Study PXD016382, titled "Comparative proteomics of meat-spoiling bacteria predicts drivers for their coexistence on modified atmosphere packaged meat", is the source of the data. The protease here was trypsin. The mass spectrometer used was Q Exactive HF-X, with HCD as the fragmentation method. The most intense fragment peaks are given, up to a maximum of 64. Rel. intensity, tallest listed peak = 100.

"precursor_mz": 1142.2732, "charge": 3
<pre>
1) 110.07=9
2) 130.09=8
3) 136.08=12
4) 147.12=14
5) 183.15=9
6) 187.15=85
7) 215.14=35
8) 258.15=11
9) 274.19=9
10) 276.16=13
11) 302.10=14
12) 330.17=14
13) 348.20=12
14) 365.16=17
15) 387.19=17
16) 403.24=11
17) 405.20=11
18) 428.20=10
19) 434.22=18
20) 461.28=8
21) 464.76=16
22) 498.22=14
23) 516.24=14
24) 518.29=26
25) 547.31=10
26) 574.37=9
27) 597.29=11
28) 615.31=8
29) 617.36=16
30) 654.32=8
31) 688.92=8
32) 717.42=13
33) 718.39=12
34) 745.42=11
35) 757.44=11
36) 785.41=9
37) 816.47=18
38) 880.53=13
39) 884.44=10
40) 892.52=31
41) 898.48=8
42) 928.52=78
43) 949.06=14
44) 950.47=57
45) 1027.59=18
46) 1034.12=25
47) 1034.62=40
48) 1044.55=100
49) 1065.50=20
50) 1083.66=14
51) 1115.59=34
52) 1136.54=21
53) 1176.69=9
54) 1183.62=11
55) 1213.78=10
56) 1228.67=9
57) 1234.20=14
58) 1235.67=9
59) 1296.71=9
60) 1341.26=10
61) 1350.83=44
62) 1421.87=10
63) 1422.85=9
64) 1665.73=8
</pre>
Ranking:
  SLFLLTTKPVLYVANVGEEDVADPSNNEYVK, 90%
Mods: none; Theoretical neutral mass: 3423.7450 Da; Error: +15.4 ppm; Share of listed intensity explained: 18%; Cleavages seen: 10 of 30; Source protein: Ribosome-binding ATPase YchF (ychF, A0A2R8A441); Order taken from the database: S1-F3, T6-L11, V13-V16, G17-V21, P24-V30
What each peak is: 147.12 y1 | 950.47 y8 | 1065.50 y9 | 1136.54 y10 | 1665.73 y15 | 348.20 b3 | 461.28 b4 | 574.37 b5 | 1213.78 b11 | 688.92 b12++ | 880.53 b16++ | 130.09 y1-NH3 | 1083.66 b10-NH3 | 136.08 imm. Y